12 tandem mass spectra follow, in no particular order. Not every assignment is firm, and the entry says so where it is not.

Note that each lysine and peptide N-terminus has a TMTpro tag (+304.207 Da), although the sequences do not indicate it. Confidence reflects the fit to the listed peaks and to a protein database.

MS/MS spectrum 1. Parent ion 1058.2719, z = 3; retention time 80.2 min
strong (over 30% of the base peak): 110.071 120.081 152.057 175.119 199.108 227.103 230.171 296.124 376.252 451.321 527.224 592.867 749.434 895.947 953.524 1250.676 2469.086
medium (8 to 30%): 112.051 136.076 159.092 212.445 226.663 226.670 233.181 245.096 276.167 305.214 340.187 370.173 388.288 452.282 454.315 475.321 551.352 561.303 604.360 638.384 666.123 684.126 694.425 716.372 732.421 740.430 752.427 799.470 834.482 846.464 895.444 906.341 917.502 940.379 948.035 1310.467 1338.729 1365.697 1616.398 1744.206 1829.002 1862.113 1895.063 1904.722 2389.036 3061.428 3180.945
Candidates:
1. FVSISDLLVPKDLGTESQIFISR - fairly confident
Cleavages seen: 8 of 22; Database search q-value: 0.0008; Order not shown by the fragments: I4-D6, L7-V9, P10-K11, L13-S22
Identified fragments:
y1 +R: 175.119
y11: 1250.676
y12 +D: 1365.697
y14 +PK: 1895.063
y14^2: 948.035
b1 +F: 452.282
b2 +V: 551.352
b3 +S: 638.384
b6 +ISD: 953.524
immonium F: 120.081
cleaved tag: 305.214

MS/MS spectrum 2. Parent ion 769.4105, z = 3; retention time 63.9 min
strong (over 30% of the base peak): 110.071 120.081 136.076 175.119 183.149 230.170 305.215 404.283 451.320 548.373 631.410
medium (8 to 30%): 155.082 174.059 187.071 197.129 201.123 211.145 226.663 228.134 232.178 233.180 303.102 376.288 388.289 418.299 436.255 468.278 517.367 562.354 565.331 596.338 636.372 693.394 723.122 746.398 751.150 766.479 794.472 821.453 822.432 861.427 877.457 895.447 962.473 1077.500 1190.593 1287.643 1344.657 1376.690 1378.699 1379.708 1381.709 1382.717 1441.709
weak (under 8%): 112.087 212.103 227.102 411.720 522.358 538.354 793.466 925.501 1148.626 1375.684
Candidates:
1. VLNYAPGPLDTDMQQLAR - confident
Cleavages seen: 13 of 17; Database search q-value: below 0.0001; Order not shown by the fragments: M13-A17
Identified fragments:
y1 +R: 175.119
y6: 746.398
y7 +D: 861.427
y8 +T: 962.473
y9 +D: 1077.500
y10 +L: 1190.593
y11 +P: 1287.643
y12 +G: 1344.657
y13 +P: 1441.709
b1 +V: 404.283
b2 +L: 517.367
b3 +N: 631.410
b4 +Y: 794.472
a1: 376.288
a4: 766.479
immonium R-17: 112.087
immonium Y: 136.076
cleaved tag: 305.215

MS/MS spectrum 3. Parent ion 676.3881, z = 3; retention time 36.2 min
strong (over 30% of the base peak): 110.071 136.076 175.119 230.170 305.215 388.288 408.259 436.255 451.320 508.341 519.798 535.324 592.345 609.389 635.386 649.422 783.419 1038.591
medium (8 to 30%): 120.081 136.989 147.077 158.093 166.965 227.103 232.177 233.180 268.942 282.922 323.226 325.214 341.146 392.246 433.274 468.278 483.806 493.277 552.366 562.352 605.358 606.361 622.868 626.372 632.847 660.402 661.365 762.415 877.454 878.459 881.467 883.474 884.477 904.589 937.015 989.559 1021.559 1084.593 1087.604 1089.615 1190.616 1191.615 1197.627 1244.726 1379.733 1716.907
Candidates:
1. VRYSLDPENPTK - fairly confident
Cleavages seen: 5 of 11; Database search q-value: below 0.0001; Order not shown by the fragments: V1-D6, P7-E8
Identified fragments:
y1 +K: 451.320
y2 +T: 552.366
y3 +P: 649.422
y3^2: 325.214
y6 +PEN: 989.559
b6: 1038.591
b6^2: 519.798
b8^2 +PE: 632.847
b6-17: 1021.559
int PEN: 341.146
immonium Y: 136.076
cleaved tag: 305.215

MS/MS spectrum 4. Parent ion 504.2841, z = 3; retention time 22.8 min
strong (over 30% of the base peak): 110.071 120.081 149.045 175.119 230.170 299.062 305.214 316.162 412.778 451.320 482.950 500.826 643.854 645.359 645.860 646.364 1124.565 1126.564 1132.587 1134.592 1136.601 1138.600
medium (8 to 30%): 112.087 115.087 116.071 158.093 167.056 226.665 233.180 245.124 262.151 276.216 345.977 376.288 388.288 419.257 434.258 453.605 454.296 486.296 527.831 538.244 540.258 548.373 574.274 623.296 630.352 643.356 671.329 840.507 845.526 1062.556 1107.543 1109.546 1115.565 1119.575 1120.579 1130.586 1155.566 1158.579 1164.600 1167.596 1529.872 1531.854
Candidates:
1. SKM(ox)FMSR - fairly confident
Cleavages seen: 4 of 6; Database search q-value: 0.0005; Order not shown by the fragments: S1-K2, F4-M5
Identified fragments:
y1 +R: 175.119
y2 +S: 262.151
y4 +FM: 540.258
b2^2 +SK: 412.778
b3^2 +M(ox): 486.296
y1-17: 158.093
y2-17: 245.124
y5-64: 623.296
precursor-64^3: 482.950
immonium R-17: 112.087
immonium F: 120.081
cleaved tag: 305.214

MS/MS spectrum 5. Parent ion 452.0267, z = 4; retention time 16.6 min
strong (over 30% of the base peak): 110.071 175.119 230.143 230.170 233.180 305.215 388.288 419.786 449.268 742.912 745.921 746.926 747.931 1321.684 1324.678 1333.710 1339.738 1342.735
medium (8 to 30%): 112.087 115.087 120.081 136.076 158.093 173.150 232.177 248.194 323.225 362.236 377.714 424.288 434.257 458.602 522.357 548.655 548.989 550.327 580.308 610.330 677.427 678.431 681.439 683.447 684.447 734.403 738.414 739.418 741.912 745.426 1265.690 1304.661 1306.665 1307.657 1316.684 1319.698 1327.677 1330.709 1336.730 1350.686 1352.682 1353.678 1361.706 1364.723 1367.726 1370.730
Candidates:
1. GSMRDKAK - fairly confident
Cleavages seen: 4 of 7; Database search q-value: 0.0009; Order not shown by the fragments: R4-K6, A7-K8
Identified fragments:
y2 +AK: 522.357
b1 +G: 362.236
b2 +S: 449.268
b3 +M: 580.308
immonium R-17: 112.087
cleaved tag: 305.215

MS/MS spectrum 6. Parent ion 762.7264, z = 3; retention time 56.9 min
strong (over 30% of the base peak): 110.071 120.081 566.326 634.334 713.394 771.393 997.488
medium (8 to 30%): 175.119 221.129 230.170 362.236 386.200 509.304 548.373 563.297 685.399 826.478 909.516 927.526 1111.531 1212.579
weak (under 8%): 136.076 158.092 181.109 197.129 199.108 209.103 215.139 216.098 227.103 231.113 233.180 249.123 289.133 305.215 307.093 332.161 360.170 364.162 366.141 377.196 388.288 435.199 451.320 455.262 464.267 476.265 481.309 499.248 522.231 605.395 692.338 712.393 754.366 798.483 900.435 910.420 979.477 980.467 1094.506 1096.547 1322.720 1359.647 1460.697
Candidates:
1. GFGFITFTNPEHASVAMR - confident
Cleavages seen: 16 of 17; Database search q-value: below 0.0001; Order not shown by the fragments: A16-M17
Identified fragments:
y1 +R: 175.119
y3 +AM: 377.196
y4 +V: 476.265
y5 +S: 563.297
y6 +A: 634.334
y7 +H: 771.393
y7^2: 386.200
y8 +E: 900.435
y9 +P: 997.488
y9^2: 499.248
y10 +N: 1111.531
y11 +T: 1212.579
y12 +F: 1359.647
y13 +T: 1460.697
b1 +G: 362.236
b2 +F: 509.304
b3 +G: 566.326
b4 +F: 713.394
b5 +I: 826.478
b6 +T: 927.526
y1-17: 158.092
y2-17: 289.133
y3-17: 360.170
y7-17: 754.366
y9-18: 979.477
y9-17: 980.467
y10-17: 1094.506
b6-18: 909.516
a2: 481.309
a4: 685.399
a5: 798.483
int HA-28: 181.109
int IT-18: 197.129
int PE-28: 199.108
int HA: 209.103
int IT: 215.139
int TN: 216.098
int TF-28: 221.129
int PE: 227.103
int TF-18: 231.113
int TF: 249.123
int PEH: 364.162
int PEHA: 435.199
int PEHAS: 522.231
immonium H: 110.071
immonium F: 120.081
cleaved tag: 305.215

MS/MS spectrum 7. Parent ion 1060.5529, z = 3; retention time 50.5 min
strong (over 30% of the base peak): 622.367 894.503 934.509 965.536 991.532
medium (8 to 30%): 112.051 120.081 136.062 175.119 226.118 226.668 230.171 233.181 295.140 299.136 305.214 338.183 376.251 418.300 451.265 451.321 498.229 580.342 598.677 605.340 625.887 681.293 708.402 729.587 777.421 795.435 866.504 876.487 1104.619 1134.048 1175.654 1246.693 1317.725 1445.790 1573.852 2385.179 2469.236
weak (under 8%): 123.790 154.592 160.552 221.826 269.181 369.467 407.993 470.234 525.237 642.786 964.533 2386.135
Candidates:
1. AGFQSVAPSGGAGASGGAGAAAALGPGGTPGPPVR - fairly confident
Cleavages seen: 16 of 34; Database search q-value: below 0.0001; Order not shown by the fragments: G2-F3, P8-G16, G17-A18, G19-A20, P26-T29, P30-V34
Identified fragments:
y1 +R: 175.119
y6: 622.367
y10: 934.509
y11 +G: 991.532
y12 +L: 1104.619
y13 +A: 1175.654
y14 +A: 1246.693
y15 +A: 1317.725
y17 +GA: 1445.790
y19 +GA: 1573.852
b1 +A: 376.251
b3 +GF: 580.342
b4 +Q: 708.402
b5 +S: 795.435
b6 +V: 894.503
b7 +A: 965.536
y4-17: 451.265
y6-17: 605.340
b5-18: 777.421
b6-18: 876.487
a6: 866.504
int PSGG: 299.136
immonium F: 120.081
cleaved tag: 305.214

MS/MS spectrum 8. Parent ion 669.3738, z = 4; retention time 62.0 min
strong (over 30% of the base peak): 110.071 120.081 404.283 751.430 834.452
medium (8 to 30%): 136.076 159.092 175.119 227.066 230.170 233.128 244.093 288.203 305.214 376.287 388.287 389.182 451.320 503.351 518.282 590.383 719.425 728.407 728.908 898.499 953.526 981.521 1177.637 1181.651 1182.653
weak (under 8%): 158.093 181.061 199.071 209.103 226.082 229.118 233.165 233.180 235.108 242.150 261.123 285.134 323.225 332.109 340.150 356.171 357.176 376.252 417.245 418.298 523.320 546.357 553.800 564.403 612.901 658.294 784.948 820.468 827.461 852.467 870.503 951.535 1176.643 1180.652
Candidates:
1. AFLDFHALPYQVVEVNPVRR - fairly confident
Cleavages seen: 8 of 19; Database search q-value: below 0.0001; Order not shown by the fragments: L3-D4, P9-R19
Identified fragments:
y1 +R: 175.119
y12^2: 728.407
y13^2 +L: 784.948
y14^2 +A: 820.468
b1 +A: 376.252
b2 +F: 523.320
b4 +LD: 751.430
b5 +F: 898.499
b6^2 +H: 518.282
b7^2 +A: 553.800
y1-17: 158.093
y7-17: 852.467
y8-17: 951.535
y16-18^2: 953.526
a5: 870.503
int FHA: 356.171
int PYQ: 389.182
immonium H: 110.071
immonium F: 120.081
immonium Y: 136.076
cleaved tag: 305.214
y12^2+i: 728.908

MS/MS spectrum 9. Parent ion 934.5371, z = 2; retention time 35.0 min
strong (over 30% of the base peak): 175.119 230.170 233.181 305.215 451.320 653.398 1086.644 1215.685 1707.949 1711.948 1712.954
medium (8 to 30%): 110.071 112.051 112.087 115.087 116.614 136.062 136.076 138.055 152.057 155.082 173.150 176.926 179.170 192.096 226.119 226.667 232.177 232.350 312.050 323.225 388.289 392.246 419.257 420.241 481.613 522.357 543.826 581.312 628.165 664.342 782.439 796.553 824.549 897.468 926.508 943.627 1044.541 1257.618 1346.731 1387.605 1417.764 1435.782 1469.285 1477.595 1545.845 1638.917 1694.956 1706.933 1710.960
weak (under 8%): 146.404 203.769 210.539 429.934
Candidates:
1. SKFDEMAK - confident
Cleavages seen: 7 of 7; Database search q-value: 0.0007; Order not shown by the fragments: none
Identified fragments:
y1 +K: 451.320
y2 +A: 522.357
y3 +M: 653.398
y4 +E: 782.439
y5 +D: 897.468
y6 +F: 1044.541
b1 +S: 392.246
b2 +K: 824.549
b4 +FD: 1086.644
b4^2: 543.826
b5 +E: 1215.685
b6 +M: 1346.731
b7 +A: 1417.764
a2: 796.553
a3: 943.627
cleaved tag: 305.215

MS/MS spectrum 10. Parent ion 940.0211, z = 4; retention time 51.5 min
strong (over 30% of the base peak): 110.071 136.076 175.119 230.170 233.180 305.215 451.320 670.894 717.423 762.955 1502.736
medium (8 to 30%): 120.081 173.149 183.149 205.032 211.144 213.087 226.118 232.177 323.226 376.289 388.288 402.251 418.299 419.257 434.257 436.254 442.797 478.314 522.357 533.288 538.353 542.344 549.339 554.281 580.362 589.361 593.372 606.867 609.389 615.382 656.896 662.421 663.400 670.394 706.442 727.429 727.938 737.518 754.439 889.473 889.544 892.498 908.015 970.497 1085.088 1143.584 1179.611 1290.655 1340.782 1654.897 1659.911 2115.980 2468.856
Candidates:
1. KFAQEQIAPLVSTMDENSKM(ox)EK - tentative
2. KFAQEQIAPLVSTM(ox)DENSKMEK - doubtful
Identified fragments under the best match:
y1 +K: 451.320
y2 +E: 580.362
b1 +K: 737.518
b2^2 +F: 442.797
b3^2 +A: 478.314
b4^2 +Q: 542.344
b5^2 +E: 606.867
b6 +Q: 1340.782
b6^2: 670.894
b7^2 +I: 727.429
b8^2 +A: 762.955
y3-64: 663.400
b8-17^2: 754.439
immonium F: 120.081
cleaved tag: 305.215

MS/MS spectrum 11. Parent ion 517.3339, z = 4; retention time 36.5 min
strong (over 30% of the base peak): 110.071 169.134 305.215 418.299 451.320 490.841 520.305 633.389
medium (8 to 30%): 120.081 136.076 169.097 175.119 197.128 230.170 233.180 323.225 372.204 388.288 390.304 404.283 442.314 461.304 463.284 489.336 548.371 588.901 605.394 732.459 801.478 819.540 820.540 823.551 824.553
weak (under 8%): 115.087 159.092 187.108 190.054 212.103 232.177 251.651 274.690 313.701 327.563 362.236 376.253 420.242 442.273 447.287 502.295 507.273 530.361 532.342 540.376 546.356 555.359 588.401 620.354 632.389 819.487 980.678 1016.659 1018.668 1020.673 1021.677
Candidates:
1. GTGIVSAPVPKK - confident
Cleavages seen: 11 of 11; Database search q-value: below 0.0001; Order not shown by the fragments: none
Identified fragments:
y1 +K: 451.320
y2^2 +K: 442.314
y3 +P: 980.678
y3^2: 490.841
y3^3: 327.563
y4^2 +V: 540.376
y5^2 +P: 588.901
b1 +G: 362.236
b2 +T: 463.284
b3 +G: 520.305
b4 +I: 633.389
b5 +V: 732.459
b6 +S: 819.487
b3-18: 502.295
b6-18: 801.478
a4: 605.394
cleaved tag: 305.215

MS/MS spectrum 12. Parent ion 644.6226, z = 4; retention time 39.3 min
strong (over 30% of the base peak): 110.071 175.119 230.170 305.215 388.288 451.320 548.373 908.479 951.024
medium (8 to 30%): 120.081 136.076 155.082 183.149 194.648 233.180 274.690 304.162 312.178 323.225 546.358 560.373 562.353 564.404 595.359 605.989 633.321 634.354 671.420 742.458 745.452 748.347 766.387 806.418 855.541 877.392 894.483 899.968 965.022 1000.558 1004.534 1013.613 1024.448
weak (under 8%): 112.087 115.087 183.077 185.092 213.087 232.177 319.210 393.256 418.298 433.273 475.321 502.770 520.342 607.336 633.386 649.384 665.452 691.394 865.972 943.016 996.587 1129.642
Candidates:
1. RLEGEDSARETPIGLVPK - fairly confident
Cleavages seen: 5 of 17; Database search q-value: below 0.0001; Order not shown by the fragments: R1-D6, S7-G14
Identified fragments:
y1 +K: 451.320
y2 +P: 548.373
y2^2: 274.690
b6: 1004.534
b6^2: 502.770
b14^2: 908.479
b14^3: 605.989
b15^2 +L: 965.022
b4-18: 742.458
b11-17^2: 766.387
b14-17^2: 899.968
immonium R-17: 112.087
cleaved tag: 305.215

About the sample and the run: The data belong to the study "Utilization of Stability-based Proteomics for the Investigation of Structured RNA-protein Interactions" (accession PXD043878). Derived from Homo sapiens. The sample: strain: LNCaP; material: nuclear lysate. Enzyme used for proteolysis: trypsin. MS/MS on Orbitrap Exploris 480, fragmentation by HCD.